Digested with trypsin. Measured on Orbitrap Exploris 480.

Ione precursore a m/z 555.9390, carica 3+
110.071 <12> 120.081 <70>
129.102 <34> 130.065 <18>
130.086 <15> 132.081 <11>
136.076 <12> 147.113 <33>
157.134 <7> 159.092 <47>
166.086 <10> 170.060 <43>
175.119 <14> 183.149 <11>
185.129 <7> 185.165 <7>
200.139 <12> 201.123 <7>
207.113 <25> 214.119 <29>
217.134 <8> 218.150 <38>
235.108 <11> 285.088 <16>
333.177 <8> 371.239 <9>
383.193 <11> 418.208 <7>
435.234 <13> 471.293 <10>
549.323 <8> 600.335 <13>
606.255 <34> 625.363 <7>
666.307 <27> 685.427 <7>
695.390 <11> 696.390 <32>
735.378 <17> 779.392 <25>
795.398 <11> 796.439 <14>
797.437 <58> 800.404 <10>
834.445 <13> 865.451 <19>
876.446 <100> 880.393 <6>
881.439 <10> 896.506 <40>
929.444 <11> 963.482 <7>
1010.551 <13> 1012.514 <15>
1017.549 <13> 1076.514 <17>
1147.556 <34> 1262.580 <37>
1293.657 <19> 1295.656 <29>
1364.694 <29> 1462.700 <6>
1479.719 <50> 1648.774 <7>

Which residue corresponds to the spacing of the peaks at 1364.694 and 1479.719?
The distance between the peaks is 115.025, which fits the residue mass of aspartate (D), 115.027.

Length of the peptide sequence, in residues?
14 amino acid residues.

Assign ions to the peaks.
120.081 = imm. F, 129.102 = y1-H2O, 130.086 = y1-NH3, 147.113 = y1, 159.092 = imm. W, 200.139 = y2-H2O, 201.123 = y2-NH3, 218.150 = y2, 333.177 = y3, 383.193 = int. PGLD, 600.335 = y6, 1017.549 = y9, 1293.657 = y11, 1364.694 = y12, 1462.700 = y13-NH3, 1479.719 = y13

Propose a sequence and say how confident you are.
WDAFENRFPGLDAK
Probability: 99%
Another precursor seems to contribute: FSPLDEAFGK [z=2] - 235.108 = b2, 666.307 = y6, 779.392 = y7, 876.446 = y8, 963.482 = y9